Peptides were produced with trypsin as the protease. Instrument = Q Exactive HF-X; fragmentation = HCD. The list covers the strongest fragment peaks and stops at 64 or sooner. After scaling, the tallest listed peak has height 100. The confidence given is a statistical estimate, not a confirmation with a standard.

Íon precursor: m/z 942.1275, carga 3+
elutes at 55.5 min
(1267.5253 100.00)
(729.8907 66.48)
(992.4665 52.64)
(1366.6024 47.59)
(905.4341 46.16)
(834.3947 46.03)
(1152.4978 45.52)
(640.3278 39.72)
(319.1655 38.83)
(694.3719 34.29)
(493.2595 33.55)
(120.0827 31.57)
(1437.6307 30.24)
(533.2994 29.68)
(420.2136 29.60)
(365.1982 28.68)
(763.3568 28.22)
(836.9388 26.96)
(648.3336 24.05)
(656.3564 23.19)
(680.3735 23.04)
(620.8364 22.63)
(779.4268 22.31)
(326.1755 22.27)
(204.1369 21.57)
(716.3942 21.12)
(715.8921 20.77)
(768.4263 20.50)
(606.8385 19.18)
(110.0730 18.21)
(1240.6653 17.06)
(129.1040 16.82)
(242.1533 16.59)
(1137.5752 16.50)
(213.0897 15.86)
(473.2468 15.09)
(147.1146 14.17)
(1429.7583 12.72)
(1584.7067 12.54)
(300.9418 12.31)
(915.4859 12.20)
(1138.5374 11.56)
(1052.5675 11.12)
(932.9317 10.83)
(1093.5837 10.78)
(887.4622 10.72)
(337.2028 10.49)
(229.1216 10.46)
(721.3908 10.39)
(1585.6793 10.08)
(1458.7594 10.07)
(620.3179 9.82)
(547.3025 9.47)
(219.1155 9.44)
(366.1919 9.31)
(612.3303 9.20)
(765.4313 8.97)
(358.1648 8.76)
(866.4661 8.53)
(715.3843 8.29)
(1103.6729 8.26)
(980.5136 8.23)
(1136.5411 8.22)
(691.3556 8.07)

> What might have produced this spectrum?
1) GAVHQFKPDLFFAVDC[+57.0215]SAADDLTGDK, very high

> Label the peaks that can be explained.
1267.53 y12, 729.89 b13^2+, 992.47 y10, 1366.60 y13, 905.43 y9, 834.39 y8, 1152.50 y11, 640.33 b6, 319.17 y3, 694.37 b12^2+, 493.26 b5, 120.08 F immonium, 1437.63 y14, 533.30 y5, 420.21 y4, 365.20 b4, 763.36 y7, 836.94 b15^2+, 648.33 y6, 620.84 b11^2+, 779.43 b14^2+, 326.18 internal-PDL, 768.43 b7, 110.07 H immonium, 1240.67 b11, 129.10 y1-18, 213.09 internal-PD, 473.25 internal-PDLF, 147.11 y1, 1584.71 y15, 1093.58 b10, 337.20 a4, 229.12 internal-DL, 1458.76 b13, 620.32 internal-PDLFF, 547.30 b10^2+, 219.12 internal-FA, 612.33 a6, 980.51 b9, 691.36 internal-PDLFFA

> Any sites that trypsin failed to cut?
None were missed.